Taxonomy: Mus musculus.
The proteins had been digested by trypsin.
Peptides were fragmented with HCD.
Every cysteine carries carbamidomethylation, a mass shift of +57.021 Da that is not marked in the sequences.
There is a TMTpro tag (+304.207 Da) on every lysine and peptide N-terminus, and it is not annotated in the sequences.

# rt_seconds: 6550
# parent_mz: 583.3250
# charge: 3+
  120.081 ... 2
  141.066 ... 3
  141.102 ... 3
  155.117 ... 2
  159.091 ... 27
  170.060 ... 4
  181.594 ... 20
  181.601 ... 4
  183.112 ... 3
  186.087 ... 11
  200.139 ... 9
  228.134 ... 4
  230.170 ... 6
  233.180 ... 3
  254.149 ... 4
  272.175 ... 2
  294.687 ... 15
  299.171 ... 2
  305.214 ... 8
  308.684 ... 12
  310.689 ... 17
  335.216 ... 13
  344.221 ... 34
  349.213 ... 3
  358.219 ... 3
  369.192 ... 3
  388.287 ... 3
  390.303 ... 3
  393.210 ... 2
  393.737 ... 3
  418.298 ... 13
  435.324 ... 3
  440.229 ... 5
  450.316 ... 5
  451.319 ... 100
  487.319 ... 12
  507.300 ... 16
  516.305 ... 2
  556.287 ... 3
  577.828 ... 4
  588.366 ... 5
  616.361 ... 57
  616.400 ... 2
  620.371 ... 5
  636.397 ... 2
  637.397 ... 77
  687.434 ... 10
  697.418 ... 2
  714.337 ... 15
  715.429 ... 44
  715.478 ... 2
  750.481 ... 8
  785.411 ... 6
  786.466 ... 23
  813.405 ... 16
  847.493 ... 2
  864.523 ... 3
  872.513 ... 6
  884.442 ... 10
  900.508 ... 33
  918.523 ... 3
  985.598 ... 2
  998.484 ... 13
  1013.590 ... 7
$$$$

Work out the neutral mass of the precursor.
By the relation M = (m/z − 1.00728) × 3, M is 1746.953 Da.

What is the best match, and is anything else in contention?
LS(+79.97)EVANLWK
Conf.: 99%

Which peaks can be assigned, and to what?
{"Imm-W": 159.091, "int(AN)": 186.087, "int(NL-CO)": 200.139, "int(NL)": 228.134, "int(ANL)": 299.171, "whole tag": 305.214, "y2-NH3++": 310.689, "a1+": 390.303, "b1+": 418.298, "y1+": 451.319, "b2-H3PO4+": 487.319, "b3-H3PO4+": 616.361, "y2-NH3+": 620.371, "y2+": 637.397, "b3+": 714.337, "b4-H3PO4+": 715.429, "y3+": 750.481, "a4+": 785.411, "b5-H3PO4+": 786.466, "b4+": 813.405, "y4-NH3+": 847.493, "y4+": 864.523, "b5+": 884.442, "b6-H3PO4+": 900.508, "b6+": 998.484, "b7-H3PO4+": 1013.590}

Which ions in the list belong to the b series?
b1, b3, b4, b5 and b6.

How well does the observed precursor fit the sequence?
The m/z should be 583.3262 in theory, so the error is -2.0 ppm.